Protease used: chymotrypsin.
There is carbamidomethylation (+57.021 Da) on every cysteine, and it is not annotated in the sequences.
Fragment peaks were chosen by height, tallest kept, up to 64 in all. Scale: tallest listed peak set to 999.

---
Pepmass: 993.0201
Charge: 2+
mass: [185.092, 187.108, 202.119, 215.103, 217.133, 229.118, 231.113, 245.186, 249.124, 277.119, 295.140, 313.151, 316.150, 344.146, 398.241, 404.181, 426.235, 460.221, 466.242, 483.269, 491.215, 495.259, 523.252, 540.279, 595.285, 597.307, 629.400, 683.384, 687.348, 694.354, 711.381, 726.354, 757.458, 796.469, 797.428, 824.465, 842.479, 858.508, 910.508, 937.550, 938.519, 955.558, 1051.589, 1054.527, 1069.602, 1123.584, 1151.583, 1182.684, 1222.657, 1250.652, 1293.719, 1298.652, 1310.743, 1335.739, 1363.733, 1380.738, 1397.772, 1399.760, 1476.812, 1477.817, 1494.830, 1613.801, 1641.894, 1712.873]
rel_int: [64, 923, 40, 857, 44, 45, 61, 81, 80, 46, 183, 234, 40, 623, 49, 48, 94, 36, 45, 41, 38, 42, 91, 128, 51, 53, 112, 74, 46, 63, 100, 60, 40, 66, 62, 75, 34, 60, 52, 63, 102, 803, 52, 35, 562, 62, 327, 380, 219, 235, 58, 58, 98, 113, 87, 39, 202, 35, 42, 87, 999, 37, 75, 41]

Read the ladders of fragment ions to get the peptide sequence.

Precursor m/z 993.0201, charge 2+, neutral mass 1984.026 Da.

y ladder, starting at 19.018 for water plus a proton, read from the C-terminus:
y2 245.186: +226.168 = a mass that would fit L/I + L/I
y? 629.400: +384.214 = an open gap
y? 757.458: +128.058 = Q
y? 858.508: +101.050 = T
y? 955.558: +97.050 = P
y? 1069.602: +114.044 = N
y? 1182.684: +113.082 = L/I
y? 1310.743: +128.059 = Q
y? 1397.772: +87.029 = S
y? 1494.830: +97.058 = P
y? 1641.894: +147.064 = F
From the final y ion to the full peptide (MH+): 343.14 = an open gap

b series, read from the N-terminus, beginning at a proton (1.007):
b2 215.103: +214.096 = possibly D + V
b3 344.146: +129.043 = E
b4 491.215: +147.069 = F

Putting the steps together: [gap 214.096]EFPSQLNPTQ[gap 384.214][gap 226.168]. This is not a full sequence. L is written for L/I.

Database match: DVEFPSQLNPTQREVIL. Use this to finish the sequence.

214.096: DV, 214.095 by calculation
384.214: REV, 384.212 by calculation
226.168: IL, 226.168 by calculation
Total: 1984.027 Da calculated, 1984.026 Da from the precursor.

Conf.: 0.99
Peaks accounted for:
185.09: internal PS
187.11: a2
215.10: b2
229.12: internal VE
245.19: y2
249.12: internal EF-CO
277.12: internal EF
295.14: internal PSQ-H2O
313.15: internal PSQ
316.15: a3
344.15: b3
426.24: internal PSQL
460.22: internal FPSQ
483.27: internal PTQR
491.22: b4
540.28: internal PSQLN
629.40: y5
711.38: internal PTQREV
757.46: y6
858.51: y7
937.55: y8-H2O
955.56: y8
1051.59: y9-H2O
1069.60: y9
1182.68: y10
1293.72: y11-NH3
1310.74: y11
1380.74: y12-NH3
1397.77: y12
1476.81: y13-H2O
1494.83: y13
1641.89: y14